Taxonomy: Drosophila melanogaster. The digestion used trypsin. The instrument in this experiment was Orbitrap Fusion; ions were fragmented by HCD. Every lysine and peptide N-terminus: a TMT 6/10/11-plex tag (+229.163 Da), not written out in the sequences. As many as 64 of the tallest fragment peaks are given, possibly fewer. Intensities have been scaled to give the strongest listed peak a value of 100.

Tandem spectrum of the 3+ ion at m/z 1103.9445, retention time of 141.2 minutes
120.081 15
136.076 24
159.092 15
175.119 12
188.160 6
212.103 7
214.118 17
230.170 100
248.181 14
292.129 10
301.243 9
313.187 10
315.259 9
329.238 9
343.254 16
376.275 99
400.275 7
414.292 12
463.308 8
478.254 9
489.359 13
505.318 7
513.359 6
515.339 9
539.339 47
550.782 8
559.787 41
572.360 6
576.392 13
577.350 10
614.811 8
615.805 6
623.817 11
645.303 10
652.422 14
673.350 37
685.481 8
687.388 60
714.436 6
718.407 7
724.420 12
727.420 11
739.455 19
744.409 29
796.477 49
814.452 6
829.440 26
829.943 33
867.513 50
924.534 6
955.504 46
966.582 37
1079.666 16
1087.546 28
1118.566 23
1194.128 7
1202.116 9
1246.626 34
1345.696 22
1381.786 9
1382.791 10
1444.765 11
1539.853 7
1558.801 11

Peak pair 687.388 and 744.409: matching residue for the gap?
Difference 57.021, in line with glycine (G) (residue mass 57.021).

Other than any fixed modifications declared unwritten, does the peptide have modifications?
None.

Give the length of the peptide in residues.
28 residues.

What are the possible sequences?
LATGDGPNYQVVNVISASSQLVAGSLYK
Assignment confidence: 99%

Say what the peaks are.
imm Y (136.076), int PN (212.103), int VN (214.118), whole tag (230.170), int YQ (292.129), int VVN (313.187), a(1) (315.259), b(1) (343.254), y(1) (376.275), b(2) (414.292), b(3) (515.339), y(2) (539.339), b(4) (572.360), y(3) (652.422), b(5) (687.388), y(12)-NH3^2+ (718.407), y(4) (739.455), b(6) (744.409), y(5) (796.477), y(6) (867.513), b(8) (955.504), y(7) (966.582), y(8) (1079.666), b(9) (1118.566), b(10) (1246.626), b(11) (1345.696), y(11) (1381.786), y(11) M+1 (1382.791), b(12) (1444.765), y(13) (1539.853), b(13) (1558.801)